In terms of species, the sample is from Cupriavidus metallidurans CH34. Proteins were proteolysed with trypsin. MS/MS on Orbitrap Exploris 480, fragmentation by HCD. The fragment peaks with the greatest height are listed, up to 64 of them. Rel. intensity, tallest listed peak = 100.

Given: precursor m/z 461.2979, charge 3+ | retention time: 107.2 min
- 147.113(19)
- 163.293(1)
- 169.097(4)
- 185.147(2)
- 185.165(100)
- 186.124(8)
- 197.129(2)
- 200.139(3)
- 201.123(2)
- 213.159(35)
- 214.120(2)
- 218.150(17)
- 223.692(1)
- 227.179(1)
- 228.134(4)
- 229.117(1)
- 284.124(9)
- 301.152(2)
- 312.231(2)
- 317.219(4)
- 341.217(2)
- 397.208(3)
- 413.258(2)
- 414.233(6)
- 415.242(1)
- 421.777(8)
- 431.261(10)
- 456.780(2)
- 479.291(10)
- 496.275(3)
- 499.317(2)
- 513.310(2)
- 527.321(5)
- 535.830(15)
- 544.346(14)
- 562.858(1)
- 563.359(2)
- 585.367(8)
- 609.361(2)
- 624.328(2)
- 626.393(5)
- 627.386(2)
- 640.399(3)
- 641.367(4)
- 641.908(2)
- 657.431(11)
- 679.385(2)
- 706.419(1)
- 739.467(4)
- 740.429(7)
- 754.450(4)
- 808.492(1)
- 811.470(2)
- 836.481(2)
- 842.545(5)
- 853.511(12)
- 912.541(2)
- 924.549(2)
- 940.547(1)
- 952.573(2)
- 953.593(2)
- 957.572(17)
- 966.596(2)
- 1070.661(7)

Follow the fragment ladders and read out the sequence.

In neutral form, the 3+ precursor at m/z 461.2979 has a mass of 1380.872 Da.

y ladder, read from the C-terminal end, beginning with water plus a proton (19.018):
y1 147.113: +128.095 = K
y2 218.150: +71.037 = A
y3 317.219: +99.069 = V
y4 431.261: +114.042 = N
y5 544.346: +113.085 = L/I
y6 657.431: +113.085 = L/I
y7 842.545: +185.114 = K(+57.02)
y8 957.572: +115.027 = D
y9 1070.661: +113.089 = L/I
Step from the final y ion to the whole peptide (MH+): 311.22 = a gap, left open

b series read N-terminus first; origin at a proton (1.007):
b2 213.159: +212.152 = maybe L/I + V; order not shown
b3 312.231: +99.072 = V

That gives <212.152>VLDK(+57.02)LLNVAK; these steps do not settle the rest. Each L may be isoleucine.

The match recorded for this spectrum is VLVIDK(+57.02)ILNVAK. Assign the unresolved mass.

- VL: calculated 212.152, observed 212.152
Calculated mass 1380.870 Da; observed 1380.872 Da.

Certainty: high
Peak assignments:
147.113,y1
185.165,a2
186.124,internal NV-CO
200.139,y2-H2O
201.123,y2-NH3
213.159,b2
214.120,internal NV
218.150,y2
228.134,internal LN
229.117,internal ID
301.152,internal DK(+57.02)
312.231,b3
317.219,y3
341.217,internal ILN
414.233,y4-NH3
421.777,y7++
431.261,y4
479.291,y8++
527.321,y5-NH3
535.830,y9++
544.346,y5
585.367,y10++
640.399,y6-NH3
641.908,y11++
657.431,y6
842.545,y7
940.547,y8-NH3
957.572,y8
1070.661,y9